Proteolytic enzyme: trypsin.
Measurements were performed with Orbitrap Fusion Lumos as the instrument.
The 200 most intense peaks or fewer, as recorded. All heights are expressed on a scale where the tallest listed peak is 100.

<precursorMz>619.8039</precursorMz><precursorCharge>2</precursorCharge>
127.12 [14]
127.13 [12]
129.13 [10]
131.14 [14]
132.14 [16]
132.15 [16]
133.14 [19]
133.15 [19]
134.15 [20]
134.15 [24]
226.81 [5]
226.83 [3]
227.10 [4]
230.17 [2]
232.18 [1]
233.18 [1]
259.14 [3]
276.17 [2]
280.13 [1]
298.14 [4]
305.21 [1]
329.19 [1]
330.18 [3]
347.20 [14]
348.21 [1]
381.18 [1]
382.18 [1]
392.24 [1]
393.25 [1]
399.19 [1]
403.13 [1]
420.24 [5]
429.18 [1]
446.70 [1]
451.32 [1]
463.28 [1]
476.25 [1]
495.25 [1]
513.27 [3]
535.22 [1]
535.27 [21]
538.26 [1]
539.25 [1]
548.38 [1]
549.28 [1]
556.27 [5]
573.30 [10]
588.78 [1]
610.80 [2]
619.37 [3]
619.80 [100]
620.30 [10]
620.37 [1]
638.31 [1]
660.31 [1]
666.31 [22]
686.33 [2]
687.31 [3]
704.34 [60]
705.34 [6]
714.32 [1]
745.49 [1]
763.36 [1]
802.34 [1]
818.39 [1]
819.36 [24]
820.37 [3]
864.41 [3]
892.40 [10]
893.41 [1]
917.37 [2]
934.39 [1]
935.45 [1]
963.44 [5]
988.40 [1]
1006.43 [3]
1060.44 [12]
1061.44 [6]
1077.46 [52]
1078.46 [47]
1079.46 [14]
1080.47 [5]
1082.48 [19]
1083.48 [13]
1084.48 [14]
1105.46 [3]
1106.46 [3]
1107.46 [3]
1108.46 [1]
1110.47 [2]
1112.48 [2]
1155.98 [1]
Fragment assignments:
y2 +TR: 276.17
y3 +A: 347.20
y4 +E: 476.25
y5 +P: 573.30
y6 +M: 704.34
y7 +D: 819.36
b1 +[TMTpro]-D: 420.24
b2 +D: 535.27
b3 +M: 666.31
b4 +P: 763.36
b5 +E: 892.40
b6 +A: 963.44
y2-NH3: 259.14
y3-H2O: 329.19
y3-NH3: 330.18
y5-NH3: 556.27
y6-H2O: 686.33
y6-NH3: 687.31
y7-NH3: 802.34
a1: 392.24
a3: 638.31
a5: 864.41
a6: 935.45
precursor-H2O(2+): 610.80
precursor(2+): 619.80
internal PE: 227.10
internal PEA-H2O: 280.13
internal PEA: 298.14
internal PEAT: 399.19
internal MPEA: 429.18
intact tag: 305.21
tag reporter: 127.12
tag reporter: 127.13
tag reporter: 129.13
tag reporter: 131.14
tag reporter: 132.14
tag reporter: 132.15
tag reporter: 133.14
tag reporter: 133.15
tag reporter: 134.15
tag reporter: 134.15
y3+i: 348.21
precursor(2+)+i: 620.30
y6+i: 705.34
y7+i: 820.37
b5+i: 893.41
Proposed peptide: [TMTpro]-DDMPEATR
Probability: 0.99
PTMs: a TMTpro tag on the N-terminus; Elemental formula: C44[13C]7H84N12[15N]2O19S; Share of listed intensity explained: 68%; Bonds covered: 6 of 7; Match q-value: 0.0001; Precursor neutral mass: 1237.593 Da; Residues whose order the peaks leave open: T7-R8